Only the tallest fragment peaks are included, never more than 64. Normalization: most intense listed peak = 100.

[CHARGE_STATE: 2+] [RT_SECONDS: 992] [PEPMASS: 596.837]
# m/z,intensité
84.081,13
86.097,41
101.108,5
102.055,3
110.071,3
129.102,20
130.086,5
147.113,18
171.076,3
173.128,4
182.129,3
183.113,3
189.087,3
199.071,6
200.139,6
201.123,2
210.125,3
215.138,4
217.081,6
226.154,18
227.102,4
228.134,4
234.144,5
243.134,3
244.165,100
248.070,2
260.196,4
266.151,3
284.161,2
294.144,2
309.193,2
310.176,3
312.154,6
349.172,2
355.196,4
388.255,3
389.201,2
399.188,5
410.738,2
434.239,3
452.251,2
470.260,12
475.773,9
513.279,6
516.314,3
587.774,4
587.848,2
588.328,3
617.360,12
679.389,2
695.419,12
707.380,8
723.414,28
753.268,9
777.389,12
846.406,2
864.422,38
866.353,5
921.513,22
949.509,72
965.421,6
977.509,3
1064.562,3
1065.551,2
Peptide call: LENRPIPEPK
Match probability: 99%
Mods: none
Formula: C53H89N15O16
Intensity explained: 67%
Observed mass: 1191.659 Da
Order taken from the database: L1-E2, N3-R4, P5-I6
Assignments:
- K-NH3 immonium, 84.081
- L/I immonium, 86.097
- K immonium, 101.108
- E immonium, 102.055
- y1-H2O, 129.102
- y1-NH3, 130.086
- y1, 147.113
- a2, 215.138
- y2-H2O, 226.154
- internal PE, 227.102
- b2, 243.134
- y2, 244.165
- y3-H2O, 355.196
- b7 2+, 410.738
- y4-H2O, 452.251
- y4, 470.260
- y8 2+, 475.773
- b4, 513.279
- p-NH3 2+, 588.328
- a6, 695.419
- b6, 723.414
- a8, 921.513
- b8, 949.509

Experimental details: Species: Nezara viridula. Sample conditions: material: salivary glands; sex and stage: mature female; extract: soluble protein extract, trypsin digest. Proteolysis: trypsin. The data come from Q Exactive Plus.